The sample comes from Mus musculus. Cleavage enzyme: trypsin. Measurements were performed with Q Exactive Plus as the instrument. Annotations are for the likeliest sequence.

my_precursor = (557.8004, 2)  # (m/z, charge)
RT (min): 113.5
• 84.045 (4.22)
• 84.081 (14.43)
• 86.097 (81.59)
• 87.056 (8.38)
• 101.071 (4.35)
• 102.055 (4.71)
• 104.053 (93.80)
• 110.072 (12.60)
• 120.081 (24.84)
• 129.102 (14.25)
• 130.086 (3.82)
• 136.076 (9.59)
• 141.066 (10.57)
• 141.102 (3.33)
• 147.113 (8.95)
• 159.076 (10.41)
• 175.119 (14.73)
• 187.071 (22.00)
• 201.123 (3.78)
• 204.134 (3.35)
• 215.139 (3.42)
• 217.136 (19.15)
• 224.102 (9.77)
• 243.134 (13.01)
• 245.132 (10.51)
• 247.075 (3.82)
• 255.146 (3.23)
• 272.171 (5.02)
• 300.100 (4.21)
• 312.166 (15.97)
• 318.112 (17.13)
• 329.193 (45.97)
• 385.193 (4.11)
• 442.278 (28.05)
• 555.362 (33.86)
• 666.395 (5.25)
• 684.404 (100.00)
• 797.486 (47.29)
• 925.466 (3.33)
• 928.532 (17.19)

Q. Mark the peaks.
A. 84.05: immonium E-H2O | 86.10: immonium L/I | 102.06: immonium E | 104.05: immonium M | 159.08: a2 | 175.12: y1 | 187.07: b2 | 215.14: internal-IE-CO | 217.14: internal-MI-CO | 243.13: internal-IE | 245.13: internal-MI | 247.08: internal-DM | 255.15: y2-NH3 | 272.17: y2 | 300.10: b3-H2O | 312.17: y3-NH3 | 318.11: b3 | 329.19: y3 | 442.28: y4 | 555.36: y5 | 666.40: y6-H2O | 684.40: y6 | 797.49: y7 | 928.53: y8

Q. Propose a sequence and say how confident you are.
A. ADMIELLGPR - 0.99

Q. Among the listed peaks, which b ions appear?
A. b2 and b3.